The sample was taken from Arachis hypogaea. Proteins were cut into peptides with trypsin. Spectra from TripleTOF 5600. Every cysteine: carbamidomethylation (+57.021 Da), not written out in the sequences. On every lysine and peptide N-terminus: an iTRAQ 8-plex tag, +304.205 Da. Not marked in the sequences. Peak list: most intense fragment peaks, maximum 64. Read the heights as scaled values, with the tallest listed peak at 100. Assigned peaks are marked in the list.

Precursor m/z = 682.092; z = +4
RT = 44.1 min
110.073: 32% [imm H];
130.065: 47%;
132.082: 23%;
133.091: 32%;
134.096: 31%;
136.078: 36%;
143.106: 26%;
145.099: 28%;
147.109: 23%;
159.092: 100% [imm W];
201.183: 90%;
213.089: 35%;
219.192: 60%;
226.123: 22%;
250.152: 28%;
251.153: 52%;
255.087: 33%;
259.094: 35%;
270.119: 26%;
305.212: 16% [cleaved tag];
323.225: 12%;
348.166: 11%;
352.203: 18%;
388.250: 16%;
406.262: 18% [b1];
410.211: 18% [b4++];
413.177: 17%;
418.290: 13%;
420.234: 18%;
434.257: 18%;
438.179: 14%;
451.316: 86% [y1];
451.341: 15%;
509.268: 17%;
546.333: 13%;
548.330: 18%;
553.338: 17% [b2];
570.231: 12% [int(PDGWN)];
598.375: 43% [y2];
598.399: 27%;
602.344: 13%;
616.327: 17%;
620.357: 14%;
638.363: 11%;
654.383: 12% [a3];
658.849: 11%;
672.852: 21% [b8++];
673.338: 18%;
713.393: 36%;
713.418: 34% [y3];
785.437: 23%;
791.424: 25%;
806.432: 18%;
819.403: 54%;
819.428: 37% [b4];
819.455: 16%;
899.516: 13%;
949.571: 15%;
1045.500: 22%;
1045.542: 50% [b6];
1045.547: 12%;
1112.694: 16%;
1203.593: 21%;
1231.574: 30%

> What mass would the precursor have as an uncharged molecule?
By the relation M = (m/z − 1.00728) × 4, M is 2724.339 Da.

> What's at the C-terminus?
Lysine, written K.

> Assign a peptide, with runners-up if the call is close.
* TFEHPEWLPDGWNVDFK (prob. 99%)

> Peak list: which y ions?
y1, y2 and y3.

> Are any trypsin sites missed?
No site was missed.